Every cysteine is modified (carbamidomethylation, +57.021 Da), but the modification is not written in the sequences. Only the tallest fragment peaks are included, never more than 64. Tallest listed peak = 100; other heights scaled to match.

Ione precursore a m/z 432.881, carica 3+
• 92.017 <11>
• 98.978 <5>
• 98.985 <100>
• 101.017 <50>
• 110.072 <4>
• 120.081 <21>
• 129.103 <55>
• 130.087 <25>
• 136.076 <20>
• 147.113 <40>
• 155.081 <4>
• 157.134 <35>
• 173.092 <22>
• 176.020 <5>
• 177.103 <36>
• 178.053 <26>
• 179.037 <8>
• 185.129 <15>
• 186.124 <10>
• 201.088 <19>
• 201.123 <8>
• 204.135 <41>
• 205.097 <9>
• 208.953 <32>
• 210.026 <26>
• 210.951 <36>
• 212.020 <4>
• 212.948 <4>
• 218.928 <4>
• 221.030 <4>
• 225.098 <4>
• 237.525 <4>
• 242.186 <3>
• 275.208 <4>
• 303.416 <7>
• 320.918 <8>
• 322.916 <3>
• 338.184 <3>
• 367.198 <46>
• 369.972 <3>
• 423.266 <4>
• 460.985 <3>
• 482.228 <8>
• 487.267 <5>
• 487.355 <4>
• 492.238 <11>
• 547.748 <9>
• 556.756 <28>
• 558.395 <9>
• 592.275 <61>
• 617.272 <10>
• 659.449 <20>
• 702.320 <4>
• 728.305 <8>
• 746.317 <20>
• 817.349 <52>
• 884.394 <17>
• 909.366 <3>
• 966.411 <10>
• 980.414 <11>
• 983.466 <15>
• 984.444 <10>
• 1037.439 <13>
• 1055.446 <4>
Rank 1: IAEVMRDDYGK, confident, 99%
Elemental formula: C55H89N15O19S
Intensity explained: 39%
Cleavages seen: 8 of 10
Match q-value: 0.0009
Neutral mass: 1295.621 Da
Order taken from the database: M5-D7
Annotation:
592.275,y10^2+
129.103,y1-H2O
367.198,y3
204.135,y2
147.113,y1
157.134,a2
556.756,y9^2+
130.087,y1-NH3
136.076,imm Y
884.394,y7
185.129,b2
983.466,y8
492.238,y8^2+
186.124,y2-H2O
547.748,y9-H2O^2+
482.228,y4

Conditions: Sample species: Drosophila virilis. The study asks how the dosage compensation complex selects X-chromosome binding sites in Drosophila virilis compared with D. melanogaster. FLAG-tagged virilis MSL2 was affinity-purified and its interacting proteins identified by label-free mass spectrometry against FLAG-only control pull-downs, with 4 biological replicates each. Conditions of this sample: treatment: FLAG-only control pull-down; extract: anti-FLAG affinity purification, on-bead tryptic digest. Enzyme: trypsin. Data were collected with HCD fragmentation on Q Exactive HF.